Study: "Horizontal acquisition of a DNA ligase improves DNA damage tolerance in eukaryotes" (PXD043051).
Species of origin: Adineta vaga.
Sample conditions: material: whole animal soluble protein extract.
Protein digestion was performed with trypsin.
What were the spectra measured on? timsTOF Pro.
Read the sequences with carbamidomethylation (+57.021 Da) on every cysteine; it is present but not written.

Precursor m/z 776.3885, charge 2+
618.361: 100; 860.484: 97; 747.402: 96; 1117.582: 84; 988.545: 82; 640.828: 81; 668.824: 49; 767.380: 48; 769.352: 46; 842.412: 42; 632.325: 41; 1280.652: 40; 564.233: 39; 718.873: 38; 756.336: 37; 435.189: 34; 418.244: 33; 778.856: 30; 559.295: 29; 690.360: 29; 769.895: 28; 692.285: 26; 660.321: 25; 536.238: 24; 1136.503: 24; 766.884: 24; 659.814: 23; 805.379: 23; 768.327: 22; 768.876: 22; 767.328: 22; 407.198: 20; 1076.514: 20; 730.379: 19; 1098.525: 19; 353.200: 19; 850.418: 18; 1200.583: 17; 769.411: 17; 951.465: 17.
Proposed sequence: DGVYEQLESIKN(deam)R, 98%
Modified residues: deamidation on N12; Elemental formula: C66H106N18O25; Calculated mass: 1550.7577 Da; Precursor mass error: +3.1 ppm; Matched intensity: 64%; Cleavages seen: 9 of 12; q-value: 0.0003; Precursor neutral mass: 1550.762 Da; Order not fixed by the main ion series: S9-I10, K11-R13
Peak labels:
m/z 418.244: y3
m/z 618.361: y5
m/z 747.402: y6
m/z 860.484: y7
m/z 988.545: y8
m/z 1117.582: y9
m/z 559.295: y9++
m/z 1280.652: y10
m/z 640.828: y10++
m/z 690.360: y11++
m/z 718.873: y12++
m/z 435.189: b4
m/z 564.233: b5
m/z 692.285: b6
m/z 805.379: b7
m/z 730.379: y6-NH3
m/z 632.325: y10-NH3++
m/z 536.238: a5
m/z 767.380: parent-H2O++